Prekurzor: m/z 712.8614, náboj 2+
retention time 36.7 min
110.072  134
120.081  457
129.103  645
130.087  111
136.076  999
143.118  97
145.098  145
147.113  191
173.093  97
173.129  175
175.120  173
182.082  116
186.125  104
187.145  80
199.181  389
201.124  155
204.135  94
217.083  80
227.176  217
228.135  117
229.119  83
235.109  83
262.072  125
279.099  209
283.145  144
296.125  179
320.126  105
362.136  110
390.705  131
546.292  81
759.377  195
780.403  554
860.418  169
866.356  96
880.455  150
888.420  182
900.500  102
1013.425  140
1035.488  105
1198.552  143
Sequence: IIYFEGGNVEQR, confident, 99%
Chemical formula: C64H97N17O20; Calculated monoisotopic mass: 1423.7096 Da; Precursor mass error: -0.9 ppm; Bonds covered: 6 of 11; Measured neutral mass: 1423.708 Da; Stretches of unproven order: N8-Q11
What each peak is:
110.072  134 [?]
120.081  457 [imm. F]
129.103  645 [?]
130.087  111 [?]
136.076  999 [imm. Y]
143.118  97 [?]
145.098  145 [?]
147.113  191 [?]
173.093  97 [?]
173.129  175 [?]
175.120  173 [y1]
182.082  116 [?]
186.125  104 [?]
187.145  80 [?]
199.181  389 [a2]
201.124  155 [int VE-28]
204.135  94 [?]
217.083  80 [?]
227.176  217 [b2]
228.135  117 [?]
229.119  83 [int VE]
235.109  83 [?]
262.072  125 [?]
279.099  209 [?]
283.145  144 [?]
296.125  179 [?]
320.126  105 [?]
362.136  110 [?]
390.705  131 [?]
546.292  81 [?]
759.377  195 [y7]
780.403  554 [b7]
860.418  169 [?]
866.356  96 [?]
880.455  150 [?]
888.420  182 [y8]
900.500  102 [?]
1013.425  140 [?]
1035.488  105 [y9]
1198.552  143 [y10]

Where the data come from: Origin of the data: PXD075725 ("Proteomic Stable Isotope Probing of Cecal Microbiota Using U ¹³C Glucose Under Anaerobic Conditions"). Sample conditions: organism: mouse cecal microbiota; treatment: 100% U-13C glucose labelling; medium: deoxygenated M9 medium with 0.3 g/L sodium thioglycolate; setting: anaerobic incubation. For digestion, trypsin was used. The measurements used Orbitrap Fusion Lumos as the mass spectrometer and HCD for fragmentation.